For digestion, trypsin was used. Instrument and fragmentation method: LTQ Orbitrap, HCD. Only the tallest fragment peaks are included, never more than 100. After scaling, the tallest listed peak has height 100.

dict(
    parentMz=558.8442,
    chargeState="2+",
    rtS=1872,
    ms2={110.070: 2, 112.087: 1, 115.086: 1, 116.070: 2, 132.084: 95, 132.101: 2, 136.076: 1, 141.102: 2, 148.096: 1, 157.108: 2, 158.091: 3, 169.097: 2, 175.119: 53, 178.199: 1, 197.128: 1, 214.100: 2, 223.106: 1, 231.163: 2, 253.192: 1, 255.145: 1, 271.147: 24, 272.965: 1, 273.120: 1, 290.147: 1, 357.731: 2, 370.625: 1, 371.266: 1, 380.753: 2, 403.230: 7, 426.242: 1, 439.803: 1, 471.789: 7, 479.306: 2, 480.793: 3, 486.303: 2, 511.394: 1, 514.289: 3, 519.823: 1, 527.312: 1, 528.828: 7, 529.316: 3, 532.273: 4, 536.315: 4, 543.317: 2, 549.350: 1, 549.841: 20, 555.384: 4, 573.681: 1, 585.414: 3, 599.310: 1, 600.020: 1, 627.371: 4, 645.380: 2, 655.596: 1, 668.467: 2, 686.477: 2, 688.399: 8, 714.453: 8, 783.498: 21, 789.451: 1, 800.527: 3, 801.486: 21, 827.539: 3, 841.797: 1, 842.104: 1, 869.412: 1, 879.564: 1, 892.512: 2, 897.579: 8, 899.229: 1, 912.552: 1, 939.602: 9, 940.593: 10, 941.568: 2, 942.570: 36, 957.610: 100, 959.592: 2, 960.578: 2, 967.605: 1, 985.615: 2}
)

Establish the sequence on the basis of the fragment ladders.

Precursor (2+) at m/z 558.8442: neutral mass 1115.674 Da.

Reading from the C-terminal end, the y series starts at water plus a proton (19.018):
y1 175.119: +156.101 = R
y2 290.147: +115.028 = D
y3 403.230: +113.083 = L/I
y4 532.273: +129.043 = E
y5 688.399: +156.126 = K(+28.03)
y6 801.486: +113.087 = L/I
y7 957.610: +156.124 = K(+28.03)
MH+ exceeds the last y ion by 159.07, corresponding to M with the terminal +28.03

b series read N-terminus first; origin at a proton (1.007):
b ion 585.414: +584.407 = an open gap
b ion 714.453: +129.039 = E
b ion 827.539: +113.086 = L/I
b ion 942.570: +115.031 = D
End of the b ladder to MH+ - H2O: 156.10 = R

The match is (+28.03)-MK(+28.03)LK(+28.03)EIDR (calculated mass 1115.674 Da). Telling L from I takes more than these masses.

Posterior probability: 0.90
What each peak is: immonium R-NH3 at 112.087, a1 at 132.084, y1-H2O at 157.108, y1-NH3 at 158.091, y1 at 175.119, y2-NH3 at 273.120, y2 at 290.147, b5++ at 357.731, y3 at 403.230, b7++ at 471.789, y7++ at 479.306, int. K(+28.03)EID at 514.289, y4 at 532.273, parent-H2O++ at 549.841, int. K(+28.03)LK(+28.03)E at 555.384, b4 at 585.414, y5 at 688.399, b5 at 714.453, y6 at 801.486, b6 at 827.539, y7-H2O at 939.602, y7-NH3 at 940.593, b7 at 942.570, y7 at 957.610